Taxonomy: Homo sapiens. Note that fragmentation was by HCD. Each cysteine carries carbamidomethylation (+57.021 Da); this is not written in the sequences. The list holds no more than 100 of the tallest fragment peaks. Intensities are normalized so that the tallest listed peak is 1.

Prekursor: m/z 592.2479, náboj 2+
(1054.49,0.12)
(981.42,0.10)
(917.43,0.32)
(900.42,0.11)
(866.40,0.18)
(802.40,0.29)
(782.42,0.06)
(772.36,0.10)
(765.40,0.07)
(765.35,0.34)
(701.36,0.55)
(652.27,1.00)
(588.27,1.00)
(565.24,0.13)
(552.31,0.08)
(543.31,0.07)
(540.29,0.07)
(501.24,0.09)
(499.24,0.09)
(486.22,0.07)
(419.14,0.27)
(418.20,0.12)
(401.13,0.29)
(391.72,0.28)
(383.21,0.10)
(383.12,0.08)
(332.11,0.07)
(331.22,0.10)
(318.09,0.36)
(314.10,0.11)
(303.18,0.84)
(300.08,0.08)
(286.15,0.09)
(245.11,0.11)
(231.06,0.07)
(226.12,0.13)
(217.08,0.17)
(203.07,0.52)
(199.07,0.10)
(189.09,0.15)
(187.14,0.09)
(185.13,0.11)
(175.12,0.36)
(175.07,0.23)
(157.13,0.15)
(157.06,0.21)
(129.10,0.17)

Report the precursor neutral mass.
The value is 1182.481 Da, the product of (m/z − 1.00728) and 2.

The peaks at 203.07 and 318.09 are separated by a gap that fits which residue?
Here the gap is 115.02, a match for aspartate (D) with its residue mass of 115.03.

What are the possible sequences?
- SDDTLSM[Oxidation]DQR [0.99]

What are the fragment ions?
175.07	a2
175.12	y1
189.09	int. DT-CO
199.07	int. DT-H2O
203.07	b2
217.08	int. DT
231.06	int. DD
286.15	y2-NH3
300.08	b3-H2O
303.18	y2
314.10	int. DDT-H2O
318.09	b3
332.11	int. DDT
401.13	b4-H2O
418.20	y3
419.14	b4
501.24	y4-CH4SO
565.24	y4
588.27	y5-CH4SO
652.27	y5
701.36	y6-CH4SO
765.35	y6
802.40	y7-CH4SO
866.40	y7
917.43	y8-CH4SO

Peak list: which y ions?
y1, y2, y3, y4, y5, y6 and y7.

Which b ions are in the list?
b2, b3 and b4.

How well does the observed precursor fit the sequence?
Calc. m/z 592.2484, error -0.9 ppm.